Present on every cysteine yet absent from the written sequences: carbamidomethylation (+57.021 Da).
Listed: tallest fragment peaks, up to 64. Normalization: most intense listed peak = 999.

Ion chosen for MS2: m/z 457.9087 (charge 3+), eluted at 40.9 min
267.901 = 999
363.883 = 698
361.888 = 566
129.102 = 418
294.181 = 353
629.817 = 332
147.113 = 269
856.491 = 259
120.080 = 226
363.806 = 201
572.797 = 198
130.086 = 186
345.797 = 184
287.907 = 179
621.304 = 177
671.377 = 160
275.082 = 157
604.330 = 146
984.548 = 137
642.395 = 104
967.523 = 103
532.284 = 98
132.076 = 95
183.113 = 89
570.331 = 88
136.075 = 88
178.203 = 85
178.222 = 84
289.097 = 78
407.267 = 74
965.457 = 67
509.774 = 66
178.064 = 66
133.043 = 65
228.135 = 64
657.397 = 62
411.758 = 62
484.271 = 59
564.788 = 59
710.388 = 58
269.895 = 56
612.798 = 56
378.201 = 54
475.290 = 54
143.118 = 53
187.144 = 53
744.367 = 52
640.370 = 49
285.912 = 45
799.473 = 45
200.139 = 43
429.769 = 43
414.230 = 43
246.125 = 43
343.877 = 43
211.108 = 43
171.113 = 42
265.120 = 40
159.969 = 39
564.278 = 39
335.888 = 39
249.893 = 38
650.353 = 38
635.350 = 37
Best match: INCQGKTYLFK (99%)
Monoisotopic mass: 1370.7017 Da; Precursor error: +1.9 ppm; Cleavages seen: 10 of 10; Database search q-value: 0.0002; Neutral mass: 1370.704 Da
Peak assignments: [(120.08, "Imm-F"), (129.10, "y1-H2O"), (130.09, "y1-NH3"), (133.04, "Imm-C(cam)"), (136.08, "Imm-Y"), (147.11, "y1"), (200.14, "a2"), (211.11, "b2-NH3"), (228.14, "b2"), (294.18, "y2"), (378.20, "int(TYL)"), (407.27, "y3"), (484.27, "y8-NH3^2+"), (564.28, "y9-NH3^2+"), (570.33, "y4"), (572.80, "y9^2+"), (621.30, "y10-NH3^2+"), (629.82, "y10^2+"), (671.38, "y5"), (799.47, "y6"), (856.49, "y7"), (965.46, "b8"), (967.52, "y8-NH3"), (984.55, "y8")]

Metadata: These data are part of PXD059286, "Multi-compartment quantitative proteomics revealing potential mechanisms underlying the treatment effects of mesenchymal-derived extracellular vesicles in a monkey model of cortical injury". Taxon: Macaca mulatta. The sample: material: depleted plasma; health: cortical injury of primary motor cortex; time: 14 days after injury (before second infusion). Digest: trypsin. For these measurements the instrument was Orbitrap Fusion Lumos and fragmentation was done by HCD.